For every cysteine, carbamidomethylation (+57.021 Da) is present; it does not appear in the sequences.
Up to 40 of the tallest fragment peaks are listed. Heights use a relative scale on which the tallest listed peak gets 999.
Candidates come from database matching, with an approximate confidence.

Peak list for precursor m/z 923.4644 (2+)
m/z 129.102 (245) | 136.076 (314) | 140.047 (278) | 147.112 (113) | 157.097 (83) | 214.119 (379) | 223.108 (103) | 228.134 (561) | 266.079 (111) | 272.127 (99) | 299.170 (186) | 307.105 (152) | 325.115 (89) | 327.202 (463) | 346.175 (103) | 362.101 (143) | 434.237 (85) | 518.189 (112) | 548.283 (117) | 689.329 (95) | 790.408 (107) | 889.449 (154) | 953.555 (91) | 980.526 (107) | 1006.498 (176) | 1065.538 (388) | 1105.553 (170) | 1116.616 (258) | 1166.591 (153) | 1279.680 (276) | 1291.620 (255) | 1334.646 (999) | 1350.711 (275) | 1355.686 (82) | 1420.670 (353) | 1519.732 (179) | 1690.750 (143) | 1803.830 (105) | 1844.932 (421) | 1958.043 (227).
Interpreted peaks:
y1 +K	147.11
y5	548.28
y7 +EL	790.41
y10 +DTV	1105.55
y12 +DA	1291.62
y13 +E	1420.67
y14 +V	1519.73
b2 +IN	228.13
b3 +V	327.20
y1-H2O	129.10
Best match: INVVEDADTVELCGALK
Assignment confidence: 0.99
Next best: none in contention
Modified residues: only the fixed ones
Formula: C78H132N20O29S
Calculated mass: 1844.9190 Da
Precursor error: -2.6 ppm
Bonds covered: 8 of 16
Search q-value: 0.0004
Protein match: Glycerol-3-phosphate dehydrogenase [NAD(+)] (NEMVEDRAFT_v1g211642, A7SFV6)
Organism: Nematostella vectensis
Neutral mass: 1844.914 Da

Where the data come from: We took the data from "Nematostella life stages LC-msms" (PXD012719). organism=Nematostella vectensis. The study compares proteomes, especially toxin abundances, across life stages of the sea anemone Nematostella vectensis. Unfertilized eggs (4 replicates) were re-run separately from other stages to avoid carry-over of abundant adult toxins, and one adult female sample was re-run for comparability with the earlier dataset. The protease used was trypsin. What were the spectra measured on? Q Exactive. Fragment m/z values are singly charged equivalents where a charge could be assigned, and as recorded otherwise.